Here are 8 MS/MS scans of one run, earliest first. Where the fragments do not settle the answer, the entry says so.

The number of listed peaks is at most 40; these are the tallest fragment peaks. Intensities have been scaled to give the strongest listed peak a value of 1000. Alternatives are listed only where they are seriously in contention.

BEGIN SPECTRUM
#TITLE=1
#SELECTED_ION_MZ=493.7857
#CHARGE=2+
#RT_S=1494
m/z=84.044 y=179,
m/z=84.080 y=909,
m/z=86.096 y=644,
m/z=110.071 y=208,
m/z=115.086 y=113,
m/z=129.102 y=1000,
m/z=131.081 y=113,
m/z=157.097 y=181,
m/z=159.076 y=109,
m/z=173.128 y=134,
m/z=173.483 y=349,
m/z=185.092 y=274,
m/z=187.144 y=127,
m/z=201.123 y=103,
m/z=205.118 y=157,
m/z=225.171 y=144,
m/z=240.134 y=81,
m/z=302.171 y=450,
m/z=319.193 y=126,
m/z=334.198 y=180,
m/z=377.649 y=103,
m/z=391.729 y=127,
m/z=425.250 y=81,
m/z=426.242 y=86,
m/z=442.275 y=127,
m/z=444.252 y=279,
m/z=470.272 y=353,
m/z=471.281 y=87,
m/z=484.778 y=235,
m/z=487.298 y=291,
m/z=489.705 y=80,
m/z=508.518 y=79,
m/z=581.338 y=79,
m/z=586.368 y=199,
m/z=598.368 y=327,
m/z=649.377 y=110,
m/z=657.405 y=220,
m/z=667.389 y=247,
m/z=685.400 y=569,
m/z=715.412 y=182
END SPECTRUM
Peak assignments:
84.080	imm K-NH3
86.096	imm L/I
685.400	b6
302.171	y3
470.272	b4
598.368	b5
667.389	b6-H2O
484.778	parent-H2O++
657.405	a6
334.198	b6-H2O++
84.044	imm E-H2O
205.118	y2
442.275	a4
391.729	b7++
426.242	b8-H2O++
581.338	b5-NH3
Best candidate: RLAEKSPSV
Probability: 85%
Lower-ranked matches: -

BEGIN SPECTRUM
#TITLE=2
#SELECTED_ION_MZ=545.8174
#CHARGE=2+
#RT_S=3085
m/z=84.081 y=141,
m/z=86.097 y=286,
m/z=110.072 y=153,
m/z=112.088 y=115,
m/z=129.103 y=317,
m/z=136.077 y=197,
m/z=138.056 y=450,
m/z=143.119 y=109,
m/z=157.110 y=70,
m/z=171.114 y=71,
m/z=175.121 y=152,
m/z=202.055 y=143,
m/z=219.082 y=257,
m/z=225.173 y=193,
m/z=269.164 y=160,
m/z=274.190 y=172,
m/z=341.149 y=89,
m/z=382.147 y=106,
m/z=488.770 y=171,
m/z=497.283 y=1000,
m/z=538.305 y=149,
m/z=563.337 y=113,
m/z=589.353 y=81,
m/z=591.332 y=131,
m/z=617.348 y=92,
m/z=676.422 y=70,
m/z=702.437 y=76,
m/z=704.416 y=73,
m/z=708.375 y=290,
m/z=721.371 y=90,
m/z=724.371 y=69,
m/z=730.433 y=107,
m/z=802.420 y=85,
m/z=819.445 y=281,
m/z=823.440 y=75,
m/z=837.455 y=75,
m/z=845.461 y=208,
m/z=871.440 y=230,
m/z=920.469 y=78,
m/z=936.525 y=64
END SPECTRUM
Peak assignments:
86.097	imm L/I
845.461	b7
136.077	imm Y
84.081	imm K-NH3
112.088	imm R-NH3
730.433	b6
617.348	b5
Best candidate: RLPSYLDKV
Probability: 50%
Lower-ranked matches: -

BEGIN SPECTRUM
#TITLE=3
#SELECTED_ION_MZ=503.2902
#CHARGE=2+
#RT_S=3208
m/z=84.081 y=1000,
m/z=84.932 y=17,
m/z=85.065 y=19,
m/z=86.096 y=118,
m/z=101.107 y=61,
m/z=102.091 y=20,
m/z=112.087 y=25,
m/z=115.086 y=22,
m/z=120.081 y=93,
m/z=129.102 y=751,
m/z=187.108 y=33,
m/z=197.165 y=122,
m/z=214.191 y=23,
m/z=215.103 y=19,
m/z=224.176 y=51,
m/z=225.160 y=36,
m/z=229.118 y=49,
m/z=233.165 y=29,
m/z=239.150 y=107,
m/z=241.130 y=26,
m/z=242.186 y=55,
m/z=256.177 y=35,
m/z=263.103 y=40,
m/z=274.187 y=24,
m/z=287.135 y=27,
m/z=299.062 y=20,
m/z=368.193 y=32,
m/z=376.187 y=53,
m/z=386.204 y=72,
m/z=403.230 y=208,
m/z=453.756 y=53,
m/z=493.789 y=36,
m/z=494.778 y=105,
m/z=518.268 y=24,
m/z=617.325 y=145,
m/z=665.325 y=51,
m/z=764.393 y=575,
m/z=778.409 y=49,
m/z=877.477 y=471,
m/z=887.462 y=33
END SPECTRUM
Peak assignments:
84.081	imm K-NH3
764.393	y6
877.477	y7
403.230	y3
617.325	y5
86.096	imm L/I
494.778	parent-NH3++
120.081	imm F
386.204	y3-NH3
101.107	a1
242.186	b2
376.187	internal-LFD
224.176	b2-H2O
229.118	y2-H2O
263.103	internal-FD
225.160	b2-NH3
256.177	internal-VR
187.108	internal-DV-CO
112.087	imm R-NH3
518.268	internal-FDVR
214.191	a2
215.103	internal-DV
Best candidate: KLFDVREV
Probability: 90%
Lower-ranked matches: -

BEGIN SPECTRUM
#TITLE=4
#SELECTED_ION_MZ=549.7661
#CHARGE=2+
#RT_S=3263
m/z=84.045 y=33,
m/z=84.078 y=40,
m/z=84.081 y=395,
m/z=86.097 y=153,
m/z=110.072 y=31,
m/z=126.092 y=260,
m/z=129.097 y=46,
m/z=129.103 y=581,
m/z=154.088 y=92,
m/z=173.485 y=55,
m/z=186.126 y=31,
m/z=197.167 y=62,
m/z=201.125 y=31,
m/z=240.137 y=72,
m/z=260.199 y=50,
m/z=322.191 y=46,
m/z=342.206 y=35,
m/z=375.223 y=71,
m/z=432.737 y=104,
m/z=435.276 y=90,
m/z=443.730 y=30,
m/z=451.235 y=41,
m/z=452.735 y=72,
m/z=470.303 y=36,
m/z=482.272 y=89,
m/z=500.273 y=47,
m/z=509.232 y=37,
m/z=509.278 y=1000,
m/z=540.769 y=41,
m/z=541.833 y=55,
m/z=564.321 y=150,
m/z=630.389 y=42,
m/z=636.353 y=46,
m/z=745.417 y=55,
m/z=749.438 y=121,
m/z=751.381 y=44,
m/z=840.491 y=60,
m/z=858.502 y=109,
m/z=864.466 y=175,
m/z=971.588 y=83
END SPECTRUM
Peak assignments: -
Best candidate: unassigned

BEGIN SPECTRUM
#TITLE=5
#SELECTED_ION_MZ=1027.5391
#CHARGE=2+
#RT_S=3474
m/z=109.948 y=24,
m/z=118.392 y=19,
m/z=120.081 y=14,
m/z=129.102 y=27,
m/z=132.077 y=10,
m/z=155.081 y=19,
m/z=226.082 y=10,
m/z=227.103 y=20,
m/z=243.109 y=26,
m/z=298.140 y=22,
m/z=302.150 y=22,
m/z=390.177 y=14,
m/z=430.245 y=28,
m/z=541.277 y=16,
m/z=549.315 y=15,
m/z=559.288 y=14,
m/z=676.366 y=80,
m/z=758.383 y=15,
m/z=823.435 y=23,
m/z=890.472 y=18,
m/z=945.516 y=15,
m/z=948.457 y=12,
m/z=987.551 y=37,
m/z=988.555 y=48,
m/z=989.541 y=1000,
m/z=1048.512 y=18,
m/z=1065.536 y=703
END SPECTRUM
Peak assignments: -
Best candidate: none found

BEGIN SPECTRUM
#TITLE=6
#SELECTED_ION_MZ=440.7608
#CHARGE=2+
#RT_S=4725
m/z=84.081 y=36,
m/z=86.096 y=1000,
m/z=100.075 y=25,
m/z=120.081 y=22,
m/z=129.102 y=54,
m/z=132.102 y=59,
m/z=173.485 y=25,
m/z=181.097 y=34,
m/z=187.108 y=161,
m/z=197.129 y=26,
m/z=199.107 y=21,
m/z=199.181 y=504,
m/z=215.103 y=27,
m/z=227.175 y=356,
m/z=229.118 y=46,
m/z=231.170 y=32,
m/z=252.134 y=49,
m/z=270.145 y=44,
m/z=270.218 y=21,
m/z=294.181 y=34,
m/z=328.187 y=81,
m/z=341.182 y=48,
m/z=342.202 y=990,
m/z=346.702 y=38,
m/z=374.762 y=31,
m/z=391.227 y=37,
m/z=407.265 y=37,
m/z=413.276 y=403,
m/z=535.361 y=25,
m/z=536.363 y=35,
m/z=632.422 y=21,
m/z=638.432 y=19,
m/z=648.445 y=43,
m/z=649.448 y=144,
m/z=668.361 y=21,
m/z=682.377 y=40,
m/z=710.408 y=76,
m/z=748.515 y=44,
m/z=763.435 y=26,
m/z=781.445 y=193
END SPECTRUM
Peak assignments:
86.096	imm L/I
781.445	y8
328.187	b3
294.181	internal-PVP
763.435	b8
100.075	y1-H2O
668.361	y7
Best candidate: VIDPVPAAV
Probability: 65%
Lower-ranked matches: VLDVAPPGL (10%)

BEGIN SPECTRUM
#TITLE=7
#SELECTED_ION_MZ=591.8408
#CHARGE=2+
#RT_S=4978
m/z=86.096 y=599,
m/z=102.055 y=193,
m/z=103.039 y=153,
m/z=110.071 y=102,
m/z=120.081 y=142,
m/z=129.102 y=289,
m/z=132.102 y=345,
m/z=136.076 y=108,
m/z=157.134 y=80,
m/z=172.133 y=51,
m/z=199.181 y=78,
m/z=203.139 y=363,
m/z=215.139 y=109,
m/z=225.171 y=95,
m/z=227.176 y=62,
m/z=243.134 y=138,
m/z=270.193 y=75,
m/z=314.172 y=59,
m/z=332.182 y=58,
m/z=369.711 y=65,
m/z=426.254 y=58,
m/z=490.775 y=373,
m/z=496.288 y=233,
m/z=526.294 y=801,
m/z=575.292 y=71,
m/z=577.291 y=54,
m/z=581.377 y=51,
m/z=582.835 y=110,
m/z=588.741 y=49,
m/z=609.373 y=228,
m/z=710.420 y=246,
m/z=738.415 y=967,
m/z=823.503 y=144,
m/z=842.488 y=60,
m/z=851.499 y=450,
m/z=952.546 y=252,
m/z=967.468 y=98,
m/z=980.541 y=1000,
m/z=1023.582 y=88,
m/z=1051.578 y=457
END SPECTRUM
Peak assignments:
980.541	b8
738.415	b6
526.294	b9++
86.096	imm L/I
1051.578	b9
851.499	b7
490.775	b8++
203.139	y2
132.102	y1
952.546	a8
710.420	a6
496.288	b4
609.373	b5
102.055	imm E
823.503	a7
243.134	internal-EL
582.835	parent-H2O++
215.139	internal-EL-CO
1023.582	a9
270.193	b2
369.711	b6++
314.172	y3-H2O
332.182	y3
426.254	b7++
581.377	a5
Best candidate: RLPELELEAI
Probability: 95%
Lower-ranked matches: -

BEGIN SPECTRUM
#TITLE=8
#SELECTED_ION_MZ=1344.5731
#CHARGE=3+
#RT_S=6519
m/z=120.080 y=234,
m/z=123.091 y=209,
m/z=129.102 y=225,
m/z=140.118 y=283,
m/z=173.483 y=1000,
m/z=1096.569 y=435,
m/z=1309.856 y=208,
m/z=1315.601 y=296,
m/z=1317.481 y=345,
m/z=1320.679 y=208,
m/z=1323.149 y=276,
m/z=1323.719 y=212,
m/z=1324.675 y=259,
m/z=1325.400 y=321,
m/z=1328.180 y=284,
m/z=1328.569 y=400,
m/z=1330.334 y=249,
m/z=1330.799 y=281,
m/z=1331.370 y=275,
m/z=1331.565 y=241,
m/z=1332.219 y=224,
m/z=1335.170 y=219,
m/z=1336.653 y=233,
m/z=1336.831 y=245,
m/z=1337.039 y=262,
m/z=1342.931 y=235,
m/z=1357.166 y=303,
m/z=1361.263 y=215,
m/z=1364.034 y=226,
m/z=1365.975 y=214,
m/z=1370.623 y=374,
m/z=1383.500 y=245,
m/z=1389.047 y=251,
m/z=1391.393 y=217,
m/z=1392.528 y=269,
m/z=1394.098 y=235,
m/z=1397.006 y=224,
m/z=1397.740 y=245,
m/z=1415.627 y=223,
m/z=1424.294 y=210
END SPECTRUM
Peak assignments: -
Best candidate: no confident match

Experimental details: Sample species: Homo sapiens. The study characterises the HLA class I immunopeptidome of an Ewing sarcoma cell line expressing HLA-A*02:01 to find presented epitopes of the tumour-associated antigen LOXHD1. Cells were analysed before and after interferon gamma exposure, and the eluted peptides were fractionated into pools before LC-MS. Recorded for this sample: run type: fraction series; strain: SK-N-MC expressing HLA-A*02:01; material: cells; health: Ewing sarcoma; treatment: interferon gamma; dose: 100 IU/mL; time: 24 h; extract: HLA class I peptides (bb7.2 immunoprecipitation); fraction: 10. No enzymatic digestion preceded the measurement of these peptides. Instrument: Orbitrap Fusion, HCD.